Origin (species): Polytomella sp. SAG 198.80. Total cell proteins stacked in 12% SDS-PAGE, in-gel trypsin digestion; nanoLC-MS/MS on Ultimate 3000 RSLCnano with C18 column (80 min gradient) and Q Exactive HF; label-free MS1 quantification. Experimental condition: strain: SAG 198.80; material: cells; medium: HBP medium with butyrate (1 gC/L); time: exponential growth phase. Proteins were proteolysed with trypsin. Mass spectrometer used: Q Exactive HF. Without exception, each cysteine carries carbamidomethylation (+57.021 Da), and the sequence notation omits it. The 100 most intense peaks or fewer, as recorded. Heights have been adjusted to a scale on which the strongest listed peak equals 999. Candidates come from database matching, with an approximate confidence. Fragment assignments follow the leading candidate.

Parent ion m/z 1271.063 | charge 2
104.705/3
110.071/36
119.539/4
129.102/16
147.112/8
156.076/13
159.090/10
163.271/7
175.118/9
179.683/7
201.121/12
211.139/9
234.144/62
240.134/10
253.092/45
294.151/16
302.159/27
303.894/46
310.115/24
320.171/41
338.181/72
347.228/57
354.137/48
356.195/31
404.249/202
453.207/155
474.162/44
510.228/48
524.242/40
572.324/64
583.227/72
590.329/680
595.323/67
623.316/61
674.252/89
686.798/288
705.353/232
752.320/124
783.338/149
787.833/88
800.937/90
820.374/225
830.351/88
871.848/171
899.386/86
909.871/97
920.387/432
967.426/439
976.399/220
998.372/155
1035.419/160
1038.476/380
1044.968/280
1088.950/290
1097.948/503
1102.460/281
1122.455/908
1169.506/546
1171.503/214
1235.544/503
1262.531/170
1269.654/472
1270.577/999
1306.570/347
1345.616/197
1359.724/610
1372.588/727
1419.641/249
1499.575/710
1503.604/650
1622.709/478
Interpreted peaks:
  147.112 y1
  234.144 y2
  347.228 y3
  404.249 y4
  590.329 y5
  705.353 y6
  820.374 y7
  967.426 y8
  1038.476 y9
  1169.506 y10
  1306.570 y11
  1419.641 y12
  1044.968 y18^2
  1102.460 y19^2
  201.121 b2
  338.181 b3
  453.207 b4
  510.228 b5
  623.316 b6
  783.338 b7
  920.387 b8
  1122.455 b10
  1235.544 b11
  1372.588 b12
  686.798 b12^2
  752.320 b13^2
  787.833 b14^2
  976.399 b17^2
  1097.948 b19^2
  129.102 y1-H2O
  572.324 y5-H2O
  320.171 b3-H2O
  909.871 b16-H2O^2
  1088.950 b19-H2O^2
  1262.531 parent-NH3^2
  253.092 int HN(deam)
  354.137 int THN(deam)
  110.071 immonium H
  159.090 immonium W
Peptide call: VTHN(deam)GLCHSDLHMAFDDWGISK
Confidence: almost certain
Next best: none found
Modifications: deamidation on N4; Elemental formula: C110H161N31O35S2; Explained intensity: 62%; Source protein: Enoyl reductase (ER) domain-containing protein (PPAR00522_LOCUS15430, A0A7S0VAU5); Position in protein: 115-136; Order not shown by the fragments: V1-T2, S9-D10